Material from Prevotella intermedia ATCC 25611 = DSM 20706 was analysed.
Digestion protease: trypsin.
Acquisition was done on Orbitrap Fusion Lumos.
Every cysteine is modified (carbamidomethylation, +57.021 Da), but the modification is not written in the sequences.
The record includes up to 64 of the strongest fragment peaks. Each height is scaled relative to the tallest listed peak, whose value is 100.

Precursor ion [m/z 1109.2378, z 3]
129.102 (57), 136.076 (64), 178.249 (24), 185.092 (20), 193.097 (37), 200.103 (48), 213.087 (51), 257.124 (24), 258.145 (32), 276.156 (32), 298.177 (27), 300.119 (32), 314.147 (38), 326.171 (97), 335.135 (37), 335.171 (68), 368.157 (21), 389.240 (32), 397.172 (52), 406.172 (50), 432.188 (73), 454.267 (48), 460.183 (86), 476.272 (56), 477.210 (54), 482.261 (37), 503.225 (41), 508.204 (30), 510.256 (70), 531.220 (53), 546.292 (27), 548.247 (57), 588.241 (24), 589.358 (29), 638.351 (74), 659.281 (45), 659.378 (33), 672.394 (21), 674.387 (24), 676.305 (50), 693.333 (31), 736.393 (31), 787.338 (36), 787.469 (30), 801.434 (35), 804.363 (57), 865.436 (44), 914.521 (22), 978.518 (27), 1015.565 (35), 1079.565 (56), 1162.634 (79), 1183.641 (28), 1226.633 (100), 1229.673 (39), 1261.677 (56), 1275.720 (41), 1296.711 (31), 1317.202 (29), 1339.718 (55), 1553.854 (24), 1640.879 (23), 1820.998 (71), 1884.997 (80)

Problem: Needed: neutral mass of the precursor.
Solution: 3324.692 Da, found by subtracting 1.00728 from the m/z and multiplying the difference by 3.

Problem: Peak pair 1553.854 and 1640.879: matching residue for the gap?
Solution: A difference of 87.025 is observed; it matches serine (S), residue mass 87.032.

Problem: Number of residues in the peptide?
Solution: 30 amino acid residues.

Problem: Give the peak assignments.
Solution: 276.156 [y2], 389.240 [y3], 476.272 [y4], 589.358 [y5], 736.393 [y6], 865.436 [y7], 978.518 [y8], 1079.565 [y9], 1226.633 [y10], 1339.718 [y11], 1553.854 [y13], 1640.879 [y14], 1884.997 [y16], 1261.677 [y22(2+)], 200.103 [b3], 477.210 [b5], 548.247 [b6], 676.305 [b7], 804.363 [b8], 129.102 [y1-18], 258.145 [y2-18], 672.394 [y6-64], 801.434 [y7-64], 914.521 [y8-64], 1015.565 [y9-64], 1162.634 [y10-64], 1275.720 [y11-64], 1820.998 [y16-64], 1229.673 [y22-64(2+)], 1317.202 [y23-17(2+)], 460.183 [b5-17], 531.220 [b6-17], 659.281 [b7-17], 787.338 [b8-17], 185.092 [internal PS], 213.087 [internal PD], 257.124 [internal QQ], 300.119 [internal SPD], 314.147 [internal NAQ], 326.171 [internal PDI], 335.135 [internal GYN], 397.172 [internal PSPD], 406.172 [internal AGYN], 454.267 [internal PDIK], 510.256 [internal PSPDI], 546.292 [internal PFSTL], 638.351 [internal PSPDIK], 659.378 [internal PFSTLI], 136.076 [immonium Y]

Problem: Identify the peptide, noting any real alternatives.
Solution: AAGYNAQQPSPDIKPFSTLIFTIEM[+15.9949]LSIEK
Certainty: 0.99

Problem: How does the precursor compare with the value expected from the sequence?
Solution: The error is -1.1 ppm, given a calculated m/z of 1109.2390.

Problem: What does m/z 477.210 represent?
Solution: m/z 477.210 is b5: the first 5 residues (AAGYN), charge 1+.